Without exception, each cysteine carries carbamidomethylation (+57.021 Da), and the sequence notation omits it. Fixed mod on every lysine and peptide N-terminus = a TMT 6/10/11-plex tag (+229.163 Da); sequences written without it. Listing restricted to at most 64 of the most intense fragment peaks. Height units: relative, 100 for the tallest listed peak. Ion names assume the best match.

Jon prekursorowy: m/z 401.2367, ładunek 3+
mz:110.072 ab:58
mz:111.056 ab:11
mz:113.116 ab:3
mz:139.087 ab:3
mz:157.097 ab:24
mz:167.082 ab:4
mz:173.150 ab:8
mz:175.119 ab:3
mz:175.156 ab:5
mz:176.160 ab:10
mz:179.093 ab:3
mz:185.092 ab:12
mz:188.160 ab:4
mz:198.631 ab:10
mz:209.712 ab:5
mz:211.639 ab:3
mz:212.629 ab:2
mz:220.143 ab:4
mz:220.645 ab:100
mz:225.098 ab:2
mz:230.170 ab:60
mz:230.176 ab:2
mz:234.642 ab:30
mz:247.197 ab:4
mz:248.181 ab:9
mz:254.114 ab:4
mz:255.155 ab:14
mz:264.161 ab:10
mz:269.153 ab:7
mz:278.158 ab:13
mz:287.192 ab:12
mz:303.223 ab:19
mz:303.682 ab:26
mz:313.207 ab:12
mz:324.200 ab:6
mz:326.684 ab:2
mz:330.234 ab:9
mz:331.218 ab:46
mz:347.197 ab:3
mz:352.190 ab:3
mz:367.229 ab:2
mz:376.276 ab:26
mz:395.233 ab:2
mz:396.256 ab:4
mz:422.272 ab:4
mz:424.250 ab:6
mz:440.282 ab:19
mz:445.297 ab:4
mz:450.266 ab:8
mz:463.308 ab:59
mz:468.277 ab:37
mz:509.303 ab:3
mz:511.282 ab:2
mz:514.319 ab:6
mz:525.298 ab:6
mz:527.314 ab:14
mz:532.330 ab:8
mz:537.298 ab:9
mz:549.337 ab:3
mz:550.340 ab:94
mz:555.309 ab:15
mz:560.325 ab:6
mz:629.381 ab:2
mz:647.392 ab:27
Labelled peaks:
y1 +K	376.276
y2 +S	463.308
y3 +S	550.340
y4 +P	647.392
y4 2+	324.200
b1 +T	331.218
b2 +H	468.277
b2 2+	234.642
b3 +S	555.309
b3 2+	278.158
b4 2+ +P	326.684
y2-H2O	445.297
y3-H2O	532.330
y4-H2O	629.381
b2-H2O	450.266
b3-H2O	537.298
b3-H2O 2+	269.153
a1	303.223
a2	440.282
a3	527.314
prec-H2O 3+	395.233
SP-CO internal	157.097
SP-H2O internal	167.082
SP internal	185.092
HS internal	225.098
imm H	110.072
tag ion	230.170
Top candidate: THSPSSK
ID confidence: high
Other possibilities: -
PTMs: only the fixed ones
Formula: C46[13C]8H90N12[15N]2O16
Backbone bonds with an ion: 6 of 6
Protein: Receptor-type tyrosine-protein phosphatase F (PTPRF, P10586)
Protein positions: 1289-1295
Species: Homo sapiens
Measured neutral mass: 1200.688 Da

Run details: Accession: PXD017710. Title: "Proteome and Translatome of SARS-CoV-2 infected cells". The biological material was derived from Homo sapiens. Recorded for this sample: run type: fraction series; material: cells; fraction: 8. The sample was digested using trypsin. The instrument was Q Exactive HF, and the fragmentation method was HCD.